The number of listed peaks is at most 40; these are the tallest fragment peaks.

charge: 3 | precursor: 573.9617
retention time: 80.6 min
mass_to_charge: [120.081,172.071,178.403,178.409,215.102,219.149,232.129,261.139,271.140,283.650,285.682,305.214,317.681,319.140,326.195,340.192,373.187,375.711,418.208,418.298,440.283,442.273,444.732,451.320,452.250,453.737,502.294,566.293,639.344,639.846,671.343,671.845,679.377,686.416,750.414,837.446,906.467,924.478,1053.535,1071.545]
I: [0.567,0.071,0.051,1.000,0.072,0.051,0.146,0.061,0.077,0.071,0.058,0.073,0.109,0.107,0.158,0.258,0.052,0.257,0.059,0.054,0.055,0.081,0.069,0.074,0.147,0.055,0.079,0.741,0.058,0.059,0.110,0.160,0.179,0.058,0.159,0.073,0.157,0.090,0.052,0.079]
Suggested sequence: (+304.21)-M(+15.99)NLASSFVNGFVN [99%]
Modifications: a TMTpro tag on the N-terminus and oxidation on M1; Elemental formula: C70[13C]7H119N17[15N]2O23S; Mass error: +0.6 ppm; Intensity explained: 51%; Protein match: 26S proteasome non-ATPase regulatory subunit 2 (PSMD2, Q13200); Protein positions: 370-382; Protein's organism: Homo sapiens; Observed mass: 1718.863 Da; Peptide ends: one end was not made by the enzyme
Fragment ions:
566.29 b2
120.08 Imm-F
679.38 b3
750.41 b4
906.47 b6-H2O
452.25 b1
232.13 y2
319.14 internal NGF
924.48 b6
502.29 b2-CH4SO
1071.55 b7
271.14 internal VNG
837.45 b5
305.21 whole tag
215.10 y2-NH3
172.07 internal NG
418.21 y4-H2O
686.42 b4-CH4SO
1053.54 b7-H2O

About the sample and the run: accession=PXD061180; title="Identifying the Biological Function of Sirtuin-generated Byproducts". The material is from Homo sapiens. Experimental condition: strain: HCT116; material: cell lysate; extract: soluble fraction after 48-58 °C heat gradient; multiplexed treatments: water control, O-acetyl-ADP-ribose, ADP-ribose, nicotinamide, NAD, AMP (1 mM each). Digest: trypsin. Fragmentation: HCD; instrument: Orbitrap Fusion Lumos.